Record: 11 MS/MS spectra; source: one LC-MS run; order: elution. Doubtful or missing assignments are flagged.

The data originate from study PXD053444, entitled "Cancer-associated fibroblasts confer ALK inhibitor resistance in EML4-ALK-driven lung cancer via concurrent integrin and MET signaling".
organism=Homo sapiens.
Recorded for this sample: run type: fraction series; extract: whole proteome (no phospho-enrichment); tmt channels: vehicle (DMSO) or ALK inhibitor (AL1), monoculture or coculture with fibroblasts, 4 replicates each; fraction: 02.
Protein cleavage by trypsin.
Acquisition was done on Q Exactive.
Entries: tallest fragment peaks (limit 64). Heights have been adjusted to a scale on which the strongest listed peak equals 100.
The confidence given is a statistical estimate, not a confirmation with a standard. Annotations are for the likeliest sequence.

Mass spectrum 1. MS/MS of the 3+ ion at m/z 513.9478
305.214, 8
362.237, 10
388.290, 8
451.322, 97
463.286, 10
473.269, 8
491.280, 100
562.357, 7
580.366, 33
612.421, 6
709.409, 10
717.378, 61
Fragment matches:
| m/z | ion |
|---|---|
| 451.322 | y1 |
| 580.366 | y2 |
| 709.409 | y3 |
| 362.237 | b1 |
| 491.280 | b2 |
| 717.378 | b4 |
| 562.357 | y2-H2O |
| 473.269 | b2-H2O |
| 463.286 | a2 |
| 305.214 | intact tag |
Sequence: [TMTpro]-GEPENEEK[TMTpro]
P(correct): 0.90
Alternatives: none
Organism: Homo sapiens

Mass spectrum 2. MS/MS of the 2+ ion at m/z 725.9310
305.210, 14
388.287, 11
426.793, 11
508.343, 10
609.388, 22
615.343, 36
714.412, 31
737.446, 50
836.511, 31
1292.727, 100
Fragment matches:
| m/z | ion |
|---|---|
| 609.388 | y3 |
| 737.446 | y5 |
| 836.511 | y6 |
| 615.343 | b2 |
| 714.412 | b3 |
Sequence: [TMTpro]-FYVGAGTK[TMTpro]
P(correct): 0.90
Alternatives: none
Organism: Homo sapiens

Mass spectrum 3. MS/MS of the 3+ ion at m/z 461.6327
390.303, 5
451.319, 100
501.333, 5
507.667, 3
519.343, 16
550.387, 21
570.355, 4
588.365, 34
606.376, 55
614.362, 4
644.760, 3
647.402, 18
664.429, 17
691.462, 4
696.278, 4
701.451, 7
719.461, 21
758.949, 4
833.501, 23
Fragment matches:
| m/z | ion |
|---|---|
| 451.319 | y1 |
| 550.387 | y2 |
| 664.429 | y3 |
| 519.343 | b2 |
| 606.376 | b3 |
| 719.461 | b4 |
| 833.501 | b5 |
| 647.402 | y3-NH3 |
| 501.333 | b2-H2O |
| 588.365 | b3-H2O |
| 701.451 | b4-H2O |
| 390.303 | a1 |
| 691.462 | a4 |
Sequence: [TMTpro]-LTSLNVK[TMTpro]
P(correct): 0.99
Alternatives: none

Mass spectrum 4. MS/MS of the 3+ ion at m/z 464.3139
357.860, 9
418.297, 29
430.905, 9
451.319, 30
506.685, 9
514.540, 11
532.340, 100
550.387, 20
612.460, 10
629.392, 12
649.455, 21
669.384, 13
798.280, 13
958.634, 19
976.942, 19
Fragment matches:
| m/z | ion |
|---|---|
| 451.319 | y1 |
| 550.387 | y2 |
| 649.455 | y3 |
| 418.297 | b1 |
| 532.340 | b2 |
| 629.392 | b3 |
Sequence: [TMTpro]-LNPIVVK[TMTpro]
P(correct): 0.99
Alternatives: none
Organism: Homo sapiens

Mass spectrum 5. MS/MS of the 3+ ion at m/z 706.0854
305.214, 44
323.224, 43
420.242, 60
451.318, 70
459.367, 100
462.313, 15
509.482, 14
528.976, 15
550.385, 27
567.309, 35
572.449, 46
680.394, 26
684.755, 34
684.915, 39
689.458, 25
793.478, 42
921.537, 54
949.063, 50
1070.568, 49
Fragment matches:
| m/z | ion |
|---|---|
| 451.318 | y1 |
| 550.385 | y2 |
| 420.242 | b1 |
| 567.309 | b2 |
| 680.394 | b3 |
| 793.478 | b4 |
| 921.537 | b5 |
| 689.458 | y3-NH3 |
| 684.755 | precursor-CH4SO³⁺ |
| 305.214 | intact tag |
Sequence: [TMTpro]-DFLLQQTM[Oxidation]LRVK[TMTpro]
P(correct): 0.95
Alternatives: none
Organism: Homo sapiens

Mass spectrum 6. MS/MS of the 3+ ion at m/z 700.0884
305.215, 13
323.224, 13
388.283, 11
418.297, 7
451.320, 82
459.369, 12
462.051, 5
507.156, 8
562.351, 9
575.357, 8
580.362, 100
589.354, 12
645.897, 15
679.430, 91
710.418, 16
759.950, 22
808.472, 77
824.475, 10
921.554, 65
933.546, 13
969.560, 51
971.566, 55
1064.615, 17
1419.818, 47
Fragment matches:
| m/z | ion |
|---|---|
| 451.320 | y1 |
| 580.362 | y2 |
| 679.430 | y3 |
| 808.472 | y4 |
| 921.554 | y5 |
| 1064.615 | b6 |
| 589.354 | b7²⁺ |
| 645.897 | b8²⁺ |
| 1419.818 | b9 |
| 710.418 | b9²⁺ |
| 759.950 | b10²⁺ |
| 824.475 | b11²⁺ |
| 562.351 | y2-H2O |
| 933.546 | b5-NH3 |
| 305.215 | intact tag |
Sequence: [TMTpro]-FRTLQNILEVEK[TMTpro]
P(correct): 0.98
Alternatives: none
Organism: Homo sapiens

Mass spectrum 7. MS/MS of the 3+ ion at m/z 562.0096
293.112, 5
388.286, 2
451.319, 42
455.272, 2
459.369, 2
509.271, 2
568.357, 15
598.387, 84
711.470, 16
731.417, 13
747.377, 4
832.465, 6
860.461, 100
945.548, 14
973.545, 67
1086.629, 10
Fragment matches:
| m/z | ion |
|---|---|
| 451.319 | y1 |
| 598.387 | y2 |
| 711.470 | y3 |
| 860.461 | b5 |
| 973.545 | b6 |
| 1086.629 | b7 |
| 832.465 | a5 |
| 945.548 | a6 |
Sequence: [TMTpro]-VQAC[Carbamidomethyl]PILFK[TMTpro]
P(correct): 0.75
Alternatives: other (0.25)

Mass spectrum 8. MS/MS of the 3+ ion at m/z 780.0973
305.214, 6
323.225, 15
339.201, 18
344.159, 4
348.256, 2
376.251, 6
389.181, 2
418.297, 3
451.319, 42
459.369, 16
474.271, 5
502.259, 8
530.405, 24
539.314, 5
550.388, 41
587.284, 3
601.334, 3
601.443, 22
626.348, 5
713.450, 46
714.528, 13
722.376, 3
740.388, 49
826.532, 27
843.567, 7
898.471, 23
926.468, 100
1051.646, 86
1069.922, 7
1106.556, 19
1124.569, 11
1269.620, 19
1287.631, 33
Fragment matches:
| m/z | ion |
|---|---|
| 451.319 | y1 |
| 550.388 | y2 |
| 713.450 | y3 |
| 826.532 | y4 |
| 1051.646 | y6 |
| 376.251 | b1 |
| 539.314 | b2 |
| 626.348 | b3 |
| 740.388 | b4 |
| 926.468 | b5 |
| 1124.569 | b7 |
| 1287.631 | b8 |
| 722.376 | b4-H2O |
| 1106.556 | b7-H2O |
| 1269.620 | b8-H2O |
| 348.256 | a1 |
| 898.471 | a5 |
| 339.201 | int PQL |
| 389.181 | int YPQ |
| 587.284 | int PTYPQ |
| 601.334 | int PQLYV |
| 305.214 | intact tag |
Sequence: [TMTpro]-AYSNWPTYPQLYVK[TMTpro]
P(correct): 0.99
Alternatives: none
Organism: Homo sapiens

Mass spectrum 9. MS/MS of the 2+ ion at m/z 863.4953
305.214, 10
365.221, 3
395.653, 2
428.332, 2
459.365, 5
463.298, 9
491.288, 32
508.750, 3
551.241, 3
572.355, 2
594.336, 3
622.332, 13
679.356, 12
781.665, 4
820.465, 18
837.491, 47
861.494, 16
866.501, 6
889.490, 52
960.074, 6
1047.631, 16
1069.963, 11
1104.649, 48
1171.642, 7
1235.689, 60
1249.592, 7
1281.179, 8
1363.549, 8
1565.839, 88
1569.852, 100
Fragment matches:
| m/z | ion |
|---|---|
| 572.355 | y5 |
| 837.491 | y8 |
| 1047.631 | y10 |
| 1104.649 | y11 |
| 1235.689 | y12 |
| 491.288 | b1 |
| 622.332 | b2 |
| 679.356 | b3 |
| 889.490 | b5 |
| 820.465 | y8-NH3 |
| 463.298 | a1 |
| 594.336 | a2 |
| 861.494 | a5 |
| 305.214 | intact tag |
Sequence: [TMTpro]-WMGPIPPAVNARL
P(correct): 0.90
Alternatives: none
Organism: Homo sapiens

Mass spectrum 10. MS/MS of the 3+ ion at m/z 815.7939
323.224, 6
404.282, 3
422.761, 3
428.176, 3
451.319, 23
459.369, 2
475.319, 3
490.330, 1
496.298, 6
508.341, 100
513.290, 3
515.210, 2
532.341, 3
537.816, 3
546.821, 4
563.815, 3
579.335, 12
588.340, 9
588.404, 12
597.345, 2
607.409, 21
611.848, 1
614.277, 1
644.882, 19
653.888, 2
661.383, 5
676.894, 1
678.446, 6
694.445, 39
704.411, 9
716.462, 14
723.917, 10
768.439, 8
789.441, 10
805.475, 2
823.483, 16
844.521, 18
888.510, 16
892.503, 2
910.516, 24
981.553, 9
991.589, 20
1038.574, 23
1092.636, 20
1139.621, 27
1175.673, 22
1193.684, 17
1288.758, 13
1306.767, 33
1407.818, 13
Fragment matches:
| m/z | ion |
|---|---|
| 451.319 | y1 |
| 508.341 | y2 |
| 607.409 | y3 |
| 694.445 | y4 |
| 823.483 | y5 |
| 910.516 | y6 |
| 981.553 | y7 |
| 1038.574 | y8 |
| 1139.621 | y9 |
| 475.319 | b2 |
| 588.404 | b3 |
| 716.462 | b4 |
| 844.521 | b5 |
| 991.589 | b6 |
| 1092.636 | b7 |
| 1193.684 | b8 |
| 1306.767 | b9 |
| 1407.818 | b10 |
| 490.330 | y2-H2O |
| 805.475 | y5-H2O |
| 892.503 | y6-H2O |
| 1175.673 | b8-H2O |
| 1288.758 | b9-H2O |
Sequence: [TMTpro]-GLIQQFTTITGASESVGK[TMTpro]
P(correct): 0.90
Alternatives: none
Organism: Homo sapiens

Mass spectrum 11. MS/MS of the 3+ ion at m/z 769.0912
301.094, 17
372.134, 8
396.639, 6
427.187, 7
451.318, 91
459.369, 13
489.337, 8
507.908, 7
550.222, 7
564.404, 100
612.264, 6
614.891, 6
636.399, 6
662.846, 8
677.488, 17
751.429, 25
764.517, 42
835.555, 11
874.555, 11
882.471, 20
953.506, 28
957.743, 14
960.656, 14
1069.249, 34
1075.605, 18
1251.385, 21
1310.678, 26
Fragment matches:
| m/z | ion |
|---|---|
| 451.318 | y1 |
| 564.404 | y2 |
| 677.488 | y3 |
| 764.517 | y4 |
| 835.555 | y5 |
| 489.337 | b2 |
| 636.399 | b3 |
| 751.429 | b4 |
| 882.471 | b5 |
| 953.506 | b6 |
| 1310.678 | b10 |
Sequence: [TMTpro]-LAFDMATNAAC[Carbamidomethyl]ASLLK[TMTpro]
P(correct): 0.99
Alternatives: none
Organism: Homo sapiens